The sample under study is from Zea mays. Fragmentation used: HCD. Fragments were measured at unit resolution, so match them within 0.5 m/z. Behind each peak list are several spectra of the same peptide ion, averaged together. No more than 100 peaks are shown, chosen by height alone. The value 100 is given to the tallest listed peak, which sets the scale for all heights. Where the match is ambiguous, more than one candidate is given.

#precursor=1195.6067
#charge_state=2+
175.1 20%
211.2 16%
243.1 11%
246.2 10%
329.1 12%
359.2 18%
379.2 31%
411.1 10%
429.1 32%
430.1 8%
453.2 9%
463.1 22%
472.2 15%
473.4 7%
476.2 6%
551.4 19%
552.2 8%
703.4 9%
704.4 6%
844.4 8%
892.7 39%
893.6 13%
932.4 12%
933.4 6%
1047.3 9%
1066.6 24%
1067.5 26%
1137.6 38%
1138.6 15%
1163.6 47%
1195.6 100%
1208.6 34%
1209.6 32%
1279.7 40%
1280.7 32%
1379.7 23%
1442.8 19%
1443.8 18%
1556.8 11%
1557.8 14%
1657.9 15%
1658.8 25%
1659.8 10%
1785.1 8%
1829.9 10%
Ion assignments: 175.1 [y1], 246.2 [y2], 359.2 [y3], 472.2 [y4], 1066.6 [y9], 1137.6 [y10], 1208.6 [y11], 1279.7 [y12], 1442.8 [y13], 1557.8 [y14], 1658.8 [y15], 463.1 [b4], 1138.6 [y10 M+1], 1209.6 [y11 M+1], 1280.7 [y12 M+1], 1443.8 [y13 M+1], 1659.8 [y15 M+1]
Possible peptides:
#1 YGLEVGLTN[+0.9840]YAAAYC[+57.0215]TGLLLAR, 99%
Share of listed intensity explained: 43% | Backbone bonds with an ion: 12 of 21